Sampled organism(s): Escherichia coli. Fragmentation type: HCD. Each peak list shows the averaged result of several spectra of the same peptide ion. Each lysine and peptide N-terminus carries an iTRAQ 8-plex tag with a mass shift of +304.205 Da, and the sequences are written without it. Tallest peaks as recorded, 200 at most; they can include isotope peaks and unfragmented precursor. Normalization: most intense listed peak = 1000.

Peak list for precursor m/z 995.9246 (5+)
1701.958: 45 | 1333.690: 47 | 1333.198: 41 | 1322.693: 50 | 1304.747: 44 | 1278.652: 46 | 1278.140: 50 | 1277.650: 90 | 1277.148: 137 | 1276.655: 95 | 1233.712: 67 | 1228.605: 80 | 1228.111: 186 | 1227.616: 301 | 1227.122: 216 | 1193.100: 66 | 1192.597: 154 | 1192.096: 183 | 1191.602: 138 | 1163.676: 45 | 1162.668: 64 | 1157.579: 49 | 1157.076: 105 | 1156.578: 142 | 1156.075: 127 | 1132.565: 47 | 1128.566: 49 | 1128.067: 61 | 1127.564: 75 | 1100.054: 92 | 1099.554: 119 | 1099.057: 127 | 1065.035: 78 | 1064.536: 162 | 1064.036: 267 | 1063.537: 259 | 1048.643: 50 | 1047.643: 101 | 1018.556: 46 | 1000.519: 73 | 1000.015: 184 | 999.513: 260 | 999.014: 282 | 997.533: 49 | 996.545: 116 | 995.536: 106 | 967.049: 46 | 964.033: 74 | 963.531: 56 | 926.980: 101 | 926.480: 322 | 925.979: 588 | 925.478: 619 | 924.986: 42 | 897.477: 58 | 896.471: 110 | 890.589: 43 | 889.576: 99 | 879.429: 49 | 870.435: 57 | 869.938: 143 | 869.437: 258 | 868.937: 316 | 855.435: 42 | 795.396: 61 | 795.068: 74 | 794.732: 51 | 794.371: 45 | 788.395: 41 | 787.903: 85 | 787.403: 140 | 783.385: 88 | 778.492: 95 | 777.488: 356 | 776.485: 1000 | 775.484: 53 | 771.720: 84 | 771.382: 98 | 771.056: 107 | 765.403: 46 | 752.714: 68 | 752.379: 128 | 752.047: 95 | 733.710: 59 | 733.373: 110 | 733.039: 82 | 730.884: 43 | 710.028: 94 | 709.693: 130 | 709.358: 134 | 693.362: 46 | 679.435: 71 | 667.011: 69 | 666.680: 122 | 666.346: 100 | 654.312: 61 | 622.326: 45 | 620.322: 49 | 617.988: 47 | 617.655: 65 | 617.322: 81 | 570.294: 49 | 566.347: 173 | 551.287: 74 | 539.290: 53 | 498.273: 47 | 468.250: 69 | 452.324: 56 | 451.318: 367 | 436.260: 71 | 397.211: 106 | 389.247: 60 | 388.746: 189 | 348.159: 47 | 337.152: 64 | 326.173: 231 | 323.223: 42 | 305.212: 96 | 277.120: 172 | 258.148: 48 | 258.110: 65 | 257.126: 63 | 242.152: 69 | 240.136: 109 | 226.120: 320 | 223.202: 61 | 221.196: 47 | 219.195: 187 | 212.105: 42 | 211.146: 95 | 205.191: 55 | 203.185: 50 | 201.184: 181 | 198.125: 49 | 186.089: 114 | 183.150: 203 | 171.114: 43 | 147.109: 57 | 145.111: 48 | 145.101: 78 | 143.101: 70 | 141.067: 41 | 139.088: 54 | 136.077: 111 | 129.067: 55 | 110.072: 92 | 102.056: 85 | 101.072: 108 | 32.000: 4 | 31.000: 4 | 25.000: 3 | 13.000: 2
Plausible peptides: {"GEEYIVGQAAHNYLFEAGGAAVLGSIQPQPIDAAADGTLPLDK": "almost certain"}
Mods: only the fixed ones; Theoretical neutral mass: 4974.5865 Da; Intensity explained: 77%; Backbone bonds with an ion: 26 of 42; Organism: Escherichia coli; Order taken from the database: G1-E3, V6-A10, H11-N12, G24-Q27, P28-A33, G37-T38
Peaks accounted for:
y1 451.318
y2 566.347
y3 679.435
y4 776.485
y4^2+ 388.746
y5 889.576
y7 1047.643
y8 1162.668
y9 1233.712
y10 1304.747
y16^2+ 963.531
b3 620.322
b4 783.385
b5 896.471
b10 1322.693
b12^2+ 787.403
b13^2+ 868.937
b14^2+ 925.478
b15^2+ 999.014
b16^2+ 1063.537
b17^2+ 1099.057
b18^2+ 1127.564
b19^2+ 1156.075
b20^2+ 1191.602
b21^2+ 1227.122
b22^2+ 1276.655
b23^2+ 1333.198
y17-H2O^2+ 1018.556
internal AG 129.067
internal AV 171.114
internal PI-CO 183.150
internal GQ 186.089
internal QP-CO 198.125
internal PI 211.146
internal QP 226.120
internal LGS-H2O 240.136
internal IQ 242.152
internal GQA 257.126
internal EAG 258.110
internal LGS 258.148
internal FE 277.120
internal PID 326.173
internal FEA 348.159
internal PIDA 397.211
internal PQPI 436.260
internal PIDAA 468.250
internal PIDAAA 539.290
internal PQPID 551.287
internal PQPIDA 622.326
Q immonium 101.072
E immonium 102.056
H immonium 110.072
Y immonium 136.077
cleaved tag 305.212
y4^2+ isotope 389.247
y1 isotope 452.324
y4 isotope 777.488
y4 2nd isotope 778.492
b12^2+ isotope 787.903
b12^2+ 2nd isotope 788.395
b13^2+ isotope 869.437
b13^2+ 2nd isotope 869.938
b13^2+ 3rd isotope 870.435
y5 isotope 890.589
b5 isotope 897.477
b14^2+ isotope 925.979
b14^2+ 2nd isotope 926.480
b14^2+ 3rd isotope 926.980
y16^2+ isotope 964.033
b15^2+ isotope 999.513
b15^2+ 2nd isotope 1000.015
b15^2+ 3rd isotope 1000.519
y7 isotope 1048.643
b16^2+ isotope 1064.036
b16^2+ 2nd isotope 1064.536
b16^2+ 3rd isotope 1065.035
b17^2+ isotope 1099.554
b17^2+ 2nd isotope 1100.054
b18^2+ isotope 1128.067
b18^2+ 2nd isotope 1128.566
b19^2+ isotope 1156.578
b19^2+ 2nd isotope 1157.076
b19^2+ 3rd isotope 1157.579
y8 isotope 1163.676
b20^2+ isotope 1192.096
b20^2+ 2nd isotope 1192.597
b20^2+ 3rd isotope 1193.100
b21^2+ isotope 1227.616
b21^2+ 2nd isotope 1228.111
b21^2+ 3rd isotope 1228.605
b22^2+ isotope 1277.148
b22^2+ 2nd isotope 1277.650
b22^2+ 3rd isotope 1278.140
b23^2+ isotope 1333.690